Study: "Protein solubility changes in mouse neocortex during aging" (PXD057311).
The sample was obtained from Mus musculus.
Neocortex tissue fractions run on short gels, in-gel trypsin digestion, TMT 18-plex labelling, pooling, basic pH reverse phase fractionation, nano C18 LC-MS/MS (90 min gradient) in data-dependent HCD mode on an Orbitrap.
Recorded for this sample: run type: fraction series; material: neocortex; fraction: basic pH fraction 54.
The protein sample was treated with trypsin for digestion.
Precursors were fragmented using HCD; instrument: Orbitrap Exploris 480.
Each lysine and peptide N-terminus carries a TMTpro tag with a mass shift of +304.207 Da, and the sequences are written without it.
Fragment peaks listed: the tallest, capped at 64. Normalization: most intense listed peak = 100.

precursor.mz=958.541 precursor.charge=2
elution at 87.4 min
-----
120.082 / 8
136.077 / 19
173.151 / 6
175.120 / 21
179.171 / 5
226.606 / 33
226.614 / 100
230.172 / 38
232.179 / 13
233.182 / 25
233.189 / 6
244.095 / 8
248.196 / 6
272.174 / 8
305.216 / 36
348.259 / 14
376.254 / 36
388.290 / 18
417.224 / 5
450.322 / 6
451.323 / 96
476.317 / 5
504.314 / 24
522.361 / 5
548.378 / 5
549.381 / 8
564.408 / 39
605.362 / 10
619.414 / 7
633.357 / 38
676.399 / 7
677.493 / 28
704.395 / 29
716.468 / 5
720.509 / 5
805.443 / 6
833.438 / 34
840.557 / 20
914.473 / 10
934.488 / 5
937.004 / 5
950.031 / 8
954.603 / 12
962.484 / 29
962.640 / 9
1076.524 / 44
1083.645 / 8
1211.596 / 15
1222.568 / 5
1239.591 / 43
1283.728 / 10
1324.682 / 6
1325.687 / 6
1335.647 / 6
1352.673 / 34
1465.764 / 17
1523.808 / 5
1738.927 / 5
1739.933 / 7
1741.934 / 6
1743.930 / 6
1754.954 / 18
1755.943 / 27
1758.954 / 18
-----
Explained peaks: 451.323 -> y1 +K, 564.408 -> y2 +I, 677.493 -> y3 +L, 840.557 -> y4 +Y, 954.603 -> y5 +N, 1083.645 -> y6 +E, 1283.728 -> y8 +AE, 376.254 -> b1 +A, 504.314 -> b2 +Q, 633.357 -> b3 +E, 704.395 -> b4 +A, 833.438 -> b5 +E, 962.484 -> b6 +E, 1076.524 -> b7 +N, 1239.591 -> b8 +Y, 1352.673 -> b9 +L, 1465.764 -> b10 +I, 1523.808 -> y10-17, 1222.568 -> b8-17, 1335.647 -> b9-17, 348.259 -> a1, 476.317 -> a2, 605.362 -> a3, 676.399 -> a4, 805.443 -> a5, 934.488 -> a6, 1211.596 -> a8, 1324.682 -> a9, 950.031 -> precursor-17^2, 244.095 -> int EN, 136.077 -> imm(Y), 305.216 -> intact tag, 1325.687 -> a9 M+1
Assignment: AQEAEENYLIK [0.99]
Modifications: only the fixed ones | Molecular formula: C73[13C]14H140N16[15N]4O27 | Bond coverage: 10 of 10 | Protein: Ecotropic viral integration site 5 (Evi5, E9PWR7) | Organism: Mus musculus